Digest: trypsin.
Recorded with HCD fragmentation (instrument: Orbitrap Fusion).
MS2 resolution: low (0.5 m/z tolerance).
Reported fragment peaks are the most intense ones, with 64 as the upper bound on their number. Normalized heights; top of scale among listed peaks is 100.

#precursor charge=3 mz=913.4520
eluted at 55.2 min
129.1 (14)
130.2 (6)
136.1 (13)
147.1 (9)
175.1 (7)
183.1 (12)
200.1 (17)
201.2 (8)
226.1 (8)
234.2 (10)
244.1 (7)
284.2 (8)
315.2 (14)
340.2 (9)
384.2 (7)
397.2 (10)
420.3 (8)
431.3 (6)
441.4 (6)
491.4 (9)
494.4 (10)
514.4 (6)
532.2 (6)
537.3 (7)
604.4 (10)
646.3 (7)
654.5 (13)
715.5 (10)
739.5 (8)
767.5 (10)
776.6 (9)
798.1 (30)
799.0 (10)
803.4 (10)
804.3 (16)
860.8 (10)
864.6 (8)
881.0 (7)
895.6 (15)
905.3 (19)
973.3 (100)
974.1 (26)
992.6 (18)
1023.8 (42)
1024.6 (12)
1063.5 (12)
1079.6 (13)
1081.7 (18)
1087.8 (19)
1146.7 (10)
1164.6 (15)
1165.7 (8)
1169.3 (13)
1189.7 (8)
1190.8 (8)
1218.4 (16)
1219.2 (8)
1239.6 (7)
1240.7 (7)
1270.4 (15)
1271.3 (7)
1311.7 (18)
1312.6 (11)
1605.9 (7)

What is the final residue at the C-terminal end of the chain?
K, that is, lysine.

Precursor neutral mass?
Neutral mass: 2737.334 Da; formula: (m/z − 1.00728) × 3.

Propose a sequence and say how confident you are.
AQDSYQTPQNPGIVPRPSELYYSK
P(correct): 99%

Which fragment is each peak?
y1 (147.1); y2 (234.2); y3 (397.2); y10 (1239.6); y14 (1605.9); y14++ (803.4); y15++ (860.8); y17++ (973.3); y18++ (1023.8); y19++ (1087.8); y20++ (1169.3); y22++ (1270.4); b2 (200.1); b3 (315.2); y1-H2O (129.1); b2-NH3 (183.1); b4-H2O (384.2); a5 (537.3); Imm-Y (136.1)

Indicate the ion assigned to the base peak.
Ion y17++ is the peak at m/z 973.3: the last 17 residues (PQNPGIVPRPSELYYSK), charge 2+.

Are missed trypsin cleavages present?
Missed sites: 0.

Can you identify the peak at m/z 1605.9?
m/z 1605.9, ion y14, the last 14 residues (PGIVPRPSELYYSK), charge 1+.